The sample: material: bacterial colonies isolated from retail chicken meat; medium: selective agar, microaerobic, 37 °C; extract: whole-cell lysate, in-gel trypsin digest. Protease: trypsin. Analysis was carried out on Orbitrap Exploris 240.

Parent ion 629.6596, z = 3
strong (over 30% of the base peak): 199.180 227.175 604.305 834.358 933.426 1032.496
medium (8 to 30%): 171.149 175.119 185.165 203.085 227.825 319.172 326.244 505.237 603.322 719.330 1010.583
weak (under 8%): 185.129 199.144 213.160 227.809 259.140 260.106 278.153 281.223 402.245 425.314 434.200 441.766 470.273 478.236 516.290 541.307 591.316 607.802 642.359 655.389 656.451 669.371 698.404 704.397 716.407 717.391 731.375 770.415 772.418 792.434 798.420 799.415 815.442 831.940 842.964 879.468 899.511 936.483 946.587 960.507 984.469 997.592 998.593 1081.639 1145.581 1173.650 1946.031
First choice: LRAEAQEEGAQIIAEMK - highly likely, 90%
Chemical formula: C79H135N23O28S
Bond coverage: 10 of 16
Measured neutral mass: 1885.957 Da
Fragment assignments:
- b(9), 984.469
- y(5), 591.316
- b(6), 669.371
- a(7), 770.415
- b(4), 470.273
- y(9), 960.507
- b(5), 541.307
- b(7), 798.420
- y(2), 278.153
- y(4), 478.236
- y(7)-17, 815.442
- y(6), 704.397
Probably co-isolated: LLVVDDVADSGR (2+, m/z 629.84): y(1) 175.119, b(2) 227.175, y(3) 319.172, b(3) 326.244, b(4) 425.314, y(4) 434.200, y(5) 505.237, y(6) 604.305, y(7) 719.330, y(8) 834.358, y(9) 933.426, y(10) 1032.496, y(11) 1145.581